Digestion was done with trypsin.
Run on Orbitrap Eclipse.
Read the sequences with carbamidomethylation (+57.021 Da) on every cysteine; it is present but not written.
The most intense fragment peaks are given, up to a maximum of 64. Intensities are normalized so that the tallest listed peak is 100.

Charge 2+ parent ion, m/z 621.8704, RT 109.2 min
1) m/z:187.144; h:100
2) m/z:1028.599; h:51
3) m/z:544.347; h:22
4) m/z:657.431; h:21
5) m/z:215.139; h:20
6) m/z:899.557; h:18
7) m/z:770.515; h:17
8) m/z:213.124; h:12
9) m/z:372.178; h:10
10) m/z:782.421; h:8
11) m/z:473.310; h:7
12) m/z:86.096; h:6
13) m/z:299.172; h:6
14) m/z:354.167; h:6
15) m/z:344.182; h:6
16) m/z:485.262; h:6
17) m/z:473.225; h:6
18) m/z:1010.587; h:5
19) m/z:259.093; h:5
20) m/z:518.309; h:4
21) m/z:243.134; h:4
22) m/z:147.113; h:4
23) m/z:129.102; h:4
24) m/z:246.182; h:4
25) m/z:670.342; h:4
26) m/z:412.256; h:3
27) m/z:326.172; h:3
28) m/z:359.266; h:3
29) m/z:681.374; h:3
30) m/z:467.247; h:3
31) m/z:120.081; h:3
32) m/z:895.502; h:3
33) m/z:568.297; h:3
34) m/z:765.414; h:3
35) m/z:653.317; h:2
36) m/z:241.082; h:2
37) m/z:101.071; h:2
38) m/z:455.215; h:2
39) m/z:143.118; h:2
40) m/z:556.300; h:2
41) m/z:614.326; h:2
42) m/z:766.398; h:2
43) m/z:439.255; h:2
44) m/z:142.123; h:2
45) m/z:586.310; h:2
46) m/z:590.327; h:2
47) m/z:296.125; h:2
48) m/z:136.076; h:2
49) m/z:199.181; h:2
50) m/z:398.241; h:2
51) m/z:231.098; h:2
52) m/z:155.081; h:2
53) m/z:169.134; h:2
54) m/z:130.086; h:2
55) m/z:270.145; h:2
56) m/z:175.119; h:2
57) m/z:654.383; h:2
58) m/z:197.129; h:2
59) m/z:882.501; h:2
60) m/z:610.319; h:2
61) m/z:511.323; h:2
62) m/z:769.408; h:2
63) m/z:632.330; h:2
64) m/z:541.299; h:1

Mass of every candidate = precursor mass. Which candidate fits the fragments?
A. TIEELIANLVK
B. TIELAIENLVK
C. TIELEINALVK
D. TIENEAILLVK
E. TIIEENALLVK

Candidate A, TIEELIANLVK.

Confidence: confident, 99%
Peak annotations:
* 86.096 = immonium L/I
* 129.102 = y1-H2O
* 130.086 = y1-NH3
* 147.113 = y1
* 187.144 = a2
* 197.129 = b2-H2O
* 215.139 = b2
* 231.098 = internal EE-CO
* 241.082 = internal EE-H2O
* 243.134 = internal IE
* 246.182 = y2
* 259.093 = internal EE
* 299.172 = internal IAN
* 326.172 = b3-H2O
* 344.182 = b3
* 354.167 = internal IEE-H2O
* 359.266 = y3
* 372.178 = internal IEE
* 398.241 = internal ANLV
* 412.256 = internal LIAN
* 455.215 = b4-H2O
* 473.225 = b4
* 473.310 = y4
* 485.262 = internal IEEL
* 544.347 = y5
* 568.297 = b5-H2O
* 586.310 = b5
* 657.431 = y6
* 770.515 = y7
* 899.557 = y8
* 1010.587 = y9-H2O
* 1028.599 = y9